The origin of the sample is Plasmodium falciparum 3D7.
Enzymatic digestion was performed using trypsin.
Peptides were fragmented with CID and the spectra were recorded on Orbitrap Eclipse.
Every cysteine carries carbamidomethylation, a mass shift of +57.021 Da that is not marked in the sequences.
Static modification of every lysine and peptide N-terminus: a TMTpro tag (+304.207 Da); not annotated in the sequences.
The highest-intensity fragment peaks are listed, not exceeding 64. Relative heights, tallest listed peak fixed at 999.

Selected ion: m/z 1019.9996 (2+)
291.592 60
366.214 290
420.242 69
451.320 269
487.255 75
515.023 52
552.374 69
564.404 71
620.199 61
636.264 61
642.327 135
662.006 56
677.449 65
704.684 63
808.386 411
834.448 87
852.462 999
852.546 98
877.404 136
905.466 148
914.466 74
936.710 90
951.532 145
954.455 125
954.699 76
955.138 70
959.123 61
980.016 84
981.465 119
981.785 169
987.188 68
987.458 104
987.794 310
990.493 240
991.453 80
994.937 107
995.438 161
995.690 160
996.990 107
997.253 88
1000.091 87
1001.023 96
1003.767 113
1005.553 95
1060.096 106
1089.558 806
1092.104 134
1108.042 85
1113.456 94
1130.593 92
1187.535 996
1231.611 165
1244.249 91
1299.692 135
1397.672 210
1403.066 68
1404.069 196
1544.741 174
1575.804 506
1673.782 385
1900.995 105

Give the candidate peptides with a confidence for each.
DCIDS(ph)IVPIFEPHI
Match confidence: 0.99
Could also be: nothing close

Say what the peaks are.
y3 at 366.214 | b1 at 420.242 | int. PIFE at 487.255 | y5 at 642.327 | b4 at 808.386 | y7-H2O at 834.448 | y7 at 852.462 | b5-H3PO4 at 877.404 | b13-H3PO4++ at 905.466 | y8 at 951.532 | b13++ at 954.455 | b6-H3PO4 at 990.493 | b7-H3PO4 at 1089.558 | b7 at 1187.535 | y10 at 1231.611 | b9-H3PO4 at 1299.692 | b9 at 1397.672 | b10 at 1544.741 | b11-H3PO4 at 1575.804 | b11 at 1673.782

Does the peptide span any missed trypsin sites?
No.

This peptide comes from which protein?
V-type proton ATPase subunit (PF3D7_1464700, Q8IKJ0), residues 369 to 382.

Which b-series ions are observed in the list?
b1, b4, b7, b9, b10, b11 and b13.

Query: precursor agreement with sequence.
Calculated m/z 1019.9976 implies an error of +1.9 ppm.